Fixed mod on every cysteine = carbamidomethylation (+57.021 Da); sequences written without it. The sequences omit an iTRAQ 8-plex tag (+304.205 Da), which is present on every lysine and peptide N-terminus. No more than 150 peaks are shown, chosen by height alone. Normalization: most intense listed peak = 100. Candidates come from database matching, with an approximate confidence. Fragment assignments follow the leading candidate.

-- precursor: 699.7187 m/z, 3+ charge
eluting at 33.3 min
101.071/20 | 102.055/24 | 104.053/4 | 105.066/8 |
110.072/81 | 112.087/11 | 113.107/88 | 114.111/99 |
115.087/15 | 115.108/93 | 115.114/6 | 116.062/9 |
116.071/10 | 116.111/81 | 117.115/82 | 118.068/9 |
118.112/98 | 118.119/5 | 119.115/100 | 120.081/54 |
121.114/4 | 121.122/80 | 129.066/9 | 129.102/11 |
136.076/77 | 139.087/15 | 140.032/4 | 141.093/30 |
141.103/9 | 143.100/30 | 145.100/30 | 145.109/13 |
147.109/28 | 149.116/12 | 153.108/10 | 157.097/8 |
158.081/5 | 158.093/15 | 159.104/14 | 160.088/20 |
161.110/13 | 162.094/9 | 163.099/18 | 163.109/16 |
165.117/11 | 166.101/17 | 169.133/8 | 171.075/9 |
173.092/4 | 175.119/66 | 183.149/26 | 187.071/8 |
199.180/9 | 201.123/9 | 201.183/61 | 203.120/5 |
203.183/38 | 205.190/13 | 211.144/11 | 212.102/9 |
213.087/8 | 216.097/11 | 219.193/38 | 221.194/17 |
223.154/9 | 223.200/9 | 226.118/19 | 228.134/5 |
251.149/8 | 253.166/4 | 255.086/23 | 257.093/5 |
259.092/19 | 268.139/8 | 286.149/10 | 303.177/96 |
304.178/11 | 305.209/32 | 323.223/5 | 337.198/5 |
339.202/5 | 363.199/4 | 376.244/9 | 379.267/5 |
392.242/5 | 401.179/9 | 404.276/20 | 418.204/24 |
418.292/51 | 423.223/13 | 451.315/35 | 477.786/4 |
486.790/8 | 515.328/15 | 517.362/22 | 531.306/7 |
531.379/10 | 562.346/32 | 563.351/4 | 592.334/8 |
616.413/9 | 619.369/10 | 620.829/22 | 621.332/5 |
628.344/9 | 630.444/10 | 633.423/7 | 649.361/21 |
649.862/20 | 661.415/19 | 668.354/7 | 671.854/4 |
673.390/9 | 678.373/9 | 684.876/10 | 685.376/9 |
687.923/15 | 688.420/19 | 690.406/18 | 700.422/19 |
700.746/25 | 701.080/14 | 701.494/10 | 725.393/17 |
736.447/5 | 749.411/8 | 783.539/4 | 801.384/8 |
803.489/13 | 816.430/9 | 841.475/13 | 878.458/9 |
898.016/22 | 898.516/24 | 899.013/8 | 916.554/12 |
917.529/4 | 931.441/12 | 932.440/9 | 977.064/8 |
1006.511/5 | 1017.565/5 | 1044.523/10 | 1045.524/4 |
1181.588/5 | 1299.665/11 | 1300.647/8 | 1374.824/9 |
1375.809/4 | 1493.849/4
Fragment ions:
101.071 → imm. Q
102.055 → imm. E
110.072 → imm. H
112.087 → imm. R-NH3
113.107 → tag reporter
114.111 → tag reporter
115.108 → tag reporter
115.114 → tag reporter
116.111 → tag reporter
117.115 → tag reporter
118.112 → tag reporter
118.119 → tag reporter
119.115 → tag reporter
121.114 → tag reporter
121.122 → tag reporter
158.093 → y1-NH3
175.119 → y1
216.097 → int. SAG
286.149 → y2-NH3
303.177 → y2
304.178 → y2 iso1
305.209 → whole tag
404.276 → b1
515.328 → y4
562.346 → b3
563.351 → b3 iso1
619.369 → b4
690.406 → b5
725.393 → b12-H2O^2+
803.489 → b6
816.430 → y7
916.554 → b7
931.441 → y8
932.440 → y8 iso1
1044.523 → y9
1045.524 → y9 iso1
1181.588 → y10
Call: VSAGAILHIDEGDLVQR 0.99
Modified residues: only the fixed ones; Monoisotopic mass: 2096.1533 Da; Share of listed intensity explained: 46%; Backbone bonds with an ion: 12 of 16; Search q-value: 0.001; Source protein: DNA-directed RNA polymerase subunit beta' (rpoC2, B0JGK8); Protein positions: 945-961; Observed mass: 2096.134 Da

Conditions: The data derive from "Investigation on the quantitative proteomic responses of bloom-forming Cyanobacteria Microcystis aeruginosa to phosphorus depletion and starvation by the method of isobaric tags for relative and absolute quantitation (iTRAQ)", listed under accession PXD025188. The sample analysed here came from Microcystis aeruginosa. The sample: strain: FACHB-905; material: cells; medium: BG-11 with varied phosphorus; time: 7 days; mixed conditions: phosphorus 5.4 mg/L (2 replicates), 0.054 mg/L (3 replicates), 0 mg/L (3 replicates); fraction: SCX fraction 10. The enzyme used for digestion was trypsin. Peptides were fragmented with HCD and the spectra were recorded on Q Exactive HF.